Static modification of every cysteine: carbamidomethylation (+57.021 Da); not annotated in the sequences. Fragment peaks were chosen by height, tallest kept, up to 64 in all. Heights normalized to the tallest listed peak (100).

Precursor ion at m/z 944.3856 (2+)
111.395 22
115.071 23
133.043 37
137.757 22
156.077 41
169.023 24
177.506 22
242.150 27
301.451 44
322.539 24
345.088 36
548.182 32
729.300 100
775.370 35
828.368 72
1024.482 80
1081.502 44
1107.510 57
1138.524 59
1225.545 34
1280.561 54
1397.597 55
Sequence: DSCQGDSGGPVVCNGELH
Probability: 0.99
Modified residues: only the fixed ones; Formula: C73H114N24O31S2; Theoretical neutral mass: 1886.7523 Da; Mass error: +2.3 ppm; Backbone bonds with an ion: 9 of 17; Protein's organism: Danio rerio; Measured neutral mass: 1886.757 Da; Peptide ends: one end was not made by the enzyme; Residues the ladder does not order: D1-Q4, P10-V11, C13-L17
Peak assignments: 133.043 is imm C(cam), 156.077 is y1, 345.088 is b3-H2O, 548.182 is b5, 729.300 is y6, 828.368 is y7, 1024.482 is y9, 1081.502 is y10, 1138.524 is y11, 1225.545 is y12, 1397.597 is y14

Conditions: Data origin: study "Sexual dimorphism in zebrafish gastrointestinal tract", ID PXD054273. Sample species: Danio rerio. Sample details: material: gastrointestinal tract. Protease for the digest: trypsin. Fragmentation by HCD; spectra measured on Q Exactive HF.